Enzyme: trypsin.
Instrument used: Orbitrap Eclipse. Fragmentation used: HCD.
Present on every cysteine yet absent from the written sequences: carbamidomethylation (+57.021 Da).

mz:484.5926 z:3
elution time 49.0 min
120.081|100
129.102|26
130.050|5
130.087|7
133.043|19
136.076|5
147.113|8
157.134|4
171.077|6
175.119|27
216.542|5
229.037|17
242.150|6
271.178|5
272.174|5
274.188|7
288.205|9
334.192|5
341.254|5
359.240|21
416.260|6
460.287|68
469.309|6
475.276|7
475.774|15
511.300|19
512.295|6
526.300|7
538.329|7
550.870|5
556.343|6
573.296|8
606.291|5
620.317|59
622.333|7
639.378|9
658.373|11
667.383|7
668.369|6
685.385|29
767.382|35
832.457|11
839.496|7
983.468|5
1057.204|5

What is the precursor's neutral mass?
(m/z − 1.00728) × 3 = 1450.756 Da.

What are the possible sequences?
{"KVLQSEFCTAIR": 0.99}

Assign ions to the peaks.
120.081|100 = imm F
129.102|26 = unknown
130.050|5 = unknown
130.087|7 = unknown
133.043|19 = imm C(cam)
136.076|5 = unknown
147.113|8 = unknown
157.134|4 = unknown
171.077|6 = unknown
175.119|27 = y1+
216.542|5 = unknown
229.037|17 = unknown
242.150|6 = int LQ
271.178|5 = y2-NH3+
272.174|5 = unknown
274.188|7 = unknown
288.205|9 = y2+
334.192|5 = b6-H2O++
341.254|5 = b3+
359.240|21 = y3+
416.260|6 = unknown
460.287|68 = y4+
469.309|6 = b4+
475.276|7 = unknown
475.774|15 = unknown
511.300|19 = unknown
512.295|6 = unknown
526.300|7 = unknown
538.329|7 = b5-H2O+
550.870|5 = unknown
556.343|6 = b5+
573.296|8 = unknown
606.291|5 = unknown
620.317|59 = y5+
622.333|7 = unknown
639.378|9 = unknown
658.373|11 = unknown
667.383|7 = b6-H2O+
668.369|6 = b6-NH3+
685.385|29 = b6+
767.382|35 = y6+
832.457|11 = b7+
839.496|7 = unknown
983.468|5 = y8+
1057.204|5 = unknown

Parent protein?
Protein lin-7 homolog A (LIN7A, O14910), residues 55 to 66.

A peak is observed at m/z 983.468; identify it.
You are looking at y8+ at m/z 983.468, which corresponds to the last 8 residues (SEFCTAIR), charge 1+.